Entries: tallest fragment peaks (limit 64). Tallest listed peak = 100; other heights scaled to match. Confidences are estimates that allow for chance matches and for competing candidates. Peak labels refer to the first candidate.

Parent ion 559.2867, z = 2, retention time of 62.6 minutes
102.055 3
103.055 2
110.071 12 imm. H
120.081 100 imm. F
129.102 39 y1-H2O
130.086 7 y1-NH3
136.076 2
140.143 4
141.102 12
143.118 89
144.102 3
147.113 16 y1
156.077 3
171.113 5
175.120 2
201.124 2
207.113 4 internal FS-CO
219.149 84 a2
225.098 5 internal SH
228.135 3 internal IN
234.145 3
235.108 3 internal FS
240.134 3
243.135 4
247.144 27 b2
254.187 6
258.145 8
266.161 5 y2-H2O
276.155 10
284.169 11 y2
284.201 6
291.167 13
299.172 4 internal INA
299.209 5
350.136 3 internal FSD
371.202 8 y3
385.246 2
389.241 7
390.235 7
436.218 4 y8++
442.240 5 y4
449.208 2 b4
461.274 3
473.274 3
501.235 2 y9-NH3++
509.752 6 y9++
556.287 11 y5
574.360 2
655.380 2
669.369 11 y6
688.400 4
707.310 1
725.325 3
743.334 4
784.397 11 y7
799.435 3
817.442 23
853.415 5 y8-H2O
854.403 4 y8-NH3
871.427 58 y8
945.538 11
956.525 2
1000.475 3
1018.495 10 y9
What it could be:
1. VFSDINASHK: secure, 99%
PTMs: none
Chemical formula: C49H76N14O16
Monoisotopic mass: 1116.5564 Da
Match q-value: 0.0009
Protein match: Serpin B7 (SERPINB7, O75635)
Position in protein: 83-92
Order not fixed by the main ion series: none

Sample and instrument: The sample was sourced from Homo sapiens. Sample conditions: material: skin stratum corneum (tape strip); clinical group: normal skin. Enzyme used for proteolysis: trypsin. MS/MS on Q Exactive, fragmentation by HCD.